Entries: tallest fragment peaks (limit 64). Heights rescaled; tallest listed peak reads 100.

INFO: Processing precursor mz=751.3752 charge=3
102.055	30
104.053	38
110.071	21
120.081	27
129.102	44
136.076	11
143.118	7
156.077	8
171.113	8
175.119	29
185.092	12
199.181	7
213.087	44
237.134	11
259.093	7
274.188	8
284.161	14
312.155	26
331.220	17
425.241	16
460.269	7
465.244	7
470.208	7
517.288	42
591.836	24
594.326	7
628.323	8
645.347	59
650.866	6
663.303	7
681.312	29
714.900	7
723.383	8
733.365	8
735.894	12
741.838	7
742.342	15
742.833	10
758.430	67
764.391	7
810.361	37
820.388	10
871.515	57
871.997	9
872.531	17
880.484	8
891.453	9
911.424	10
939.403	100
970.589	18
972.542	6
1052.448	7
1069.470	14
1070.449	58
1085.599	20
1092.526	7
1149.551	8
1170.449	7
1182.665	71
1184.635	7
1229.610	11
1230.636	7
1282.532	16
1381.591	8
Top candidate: HVLDSEEEMPDVLIQGWVR
Est. probability: 0.99
Calculated mass: 2251.0943 Da
Precursor error: +4.2 ppm
Taxon: Akkermansia muciniphila
Matched peaks: 939.40 -> b8 | 1182.67 -> y10 | 758.43 -> y6 | 645.35 -> y5 | 1070.45 -> b9 | 871.52 -> y7 | 213.09 -> int PD | 517.29 -> y4 | 104.05 -> Imm-M | 810.36 -> b7 | 102.06 -> Imm-E | 175.12 -> y1 | 681.31 -> b6 | 312.16 -> int PDV | 591.84 -> y10++ | 110.07 -> Imm-H | 1085.60 -> y9 | 970.59 -> y8 | 425.24 -> int PDVL | 1282.53 -> b11 | 185.09 -> int PD-CO | 237.13 -> b2 | 274.19 -> y2 | 628.32 -> y5-NH3 | 1381.59 -> b12 | 470.21 -> b8++ | 259.09 -> int EE | 465.24 -> b4 | 1052.45 -> b9-H2O | 460.27 -> y3 | 663.30 -> b6-H2O

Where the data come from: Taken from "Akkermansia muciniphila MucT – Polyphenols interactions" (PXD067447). Species: Akkermansia muciniphila ATCC BAA-835. Protein digestion was performed with trypsin. MS/MS on Orbitrap Exploris 480, fragmentation by HCD.